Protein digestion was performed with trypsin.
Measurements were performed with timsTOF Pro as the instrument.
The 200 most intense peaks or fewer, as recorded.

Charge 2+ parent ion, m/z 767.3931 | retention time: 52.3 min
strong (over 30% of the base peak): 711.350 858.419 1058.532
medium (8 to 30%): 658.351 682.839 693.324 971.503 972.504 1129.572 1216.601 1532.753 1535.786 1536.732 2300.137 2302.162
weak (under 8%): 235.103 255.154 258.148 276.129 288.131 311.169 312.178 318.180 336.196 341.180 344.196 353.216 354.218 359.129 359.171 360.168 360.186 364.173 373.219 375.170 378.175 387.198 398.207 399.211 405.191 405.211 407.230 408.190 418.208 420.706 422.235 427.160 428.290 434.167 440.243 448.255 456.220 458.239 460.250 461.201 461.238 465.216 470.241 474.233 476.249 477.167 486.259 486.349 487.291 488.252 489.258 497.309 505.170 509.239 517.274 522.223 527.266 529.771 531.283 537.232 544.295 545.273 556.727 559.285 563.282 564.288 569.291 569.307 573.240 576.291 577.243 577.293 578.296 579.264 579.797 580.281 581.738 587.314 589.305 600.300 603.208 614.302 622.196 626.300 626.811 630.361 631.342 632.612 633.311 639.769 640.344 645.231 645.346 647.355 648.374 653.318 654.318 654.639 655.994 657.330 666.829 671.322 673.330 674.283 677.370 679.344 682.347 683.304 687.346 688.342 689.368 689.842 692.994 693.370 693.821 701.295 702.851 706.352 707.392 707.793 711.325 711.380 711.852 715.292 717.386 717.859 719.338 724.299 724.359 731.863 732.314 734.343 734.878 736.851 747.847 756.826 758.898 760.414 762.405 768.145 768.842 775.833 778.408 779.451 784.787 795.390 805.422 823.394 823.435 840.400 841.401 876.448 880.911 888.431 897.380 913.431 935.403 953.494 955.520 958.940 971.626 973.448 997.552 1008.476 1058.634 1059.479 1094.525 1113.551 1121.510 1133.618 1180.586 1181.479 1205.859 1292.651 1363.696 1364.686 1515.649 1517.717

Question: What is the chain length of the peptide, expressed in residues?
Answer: Its length is 14 residues.

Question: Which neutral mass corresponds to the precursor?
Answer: Mass (neutral) 1532.772 Da, computed as (m/z − 1.00728) × 2.

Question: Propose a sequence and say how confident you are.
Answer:
1) VAFSASLFPSSQHR (99%)

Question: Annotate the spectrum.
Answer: 312.178 y(2) +HR, 440.243 y(3) +Q, 527.266 y(4) +S, 614.302 y(5) +S, 711.350 y(6) +P, 858.419 y(7) +F, 971.503 y(8) +L, 486.259 y(8) 2+, 1058.532 y(9) +S, 529.771 y(9) 2+, 1129.572 y(10) +A, 1216.601 y(11) +S, 682.347 y(12) 2+ +F, 717.859 y(13) 2+ +A, 318.180 b(3) +VAF, 405.211 b(4) +S, 476.249 b(5) +A, 563.282 b(6) +S, 823.435 b(8) +LF, 840.400 y(7)-H2O, 420.706 y(7)-H2O 2+, 953.494 y(8)-H2O, 600.300 y(11)-NH3 2+, 673.330 y(12)-H2O 2+, 387.198 b(4)-H2O, 458.239 b(5)-H2O, 545.273 b(6)-H2O, 658.351 b(7)-H2O, 805.422 b(8)-H2O, 671.322 b(13)-H2O 2+, 448.255 a(5), 841.401 y(7)-H2O iso1, 972.504 y(8) iso1

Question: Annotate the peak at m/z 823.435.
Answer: You are looking at b(8) at m/z 823.435, which corresponds to the first 8 residues (VAFSASLF), charge 1+.

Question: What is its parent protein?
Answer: Complement C1q-like protein 2 isoform X1 (LOC106571149, A0A1S3M8M6, Salmo salar), residues 90 to 103; number of other genes with the same peptide: 2.

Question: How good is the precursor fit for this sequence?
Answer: The expected m/z is 767.3941, making the error -1.3 ppm.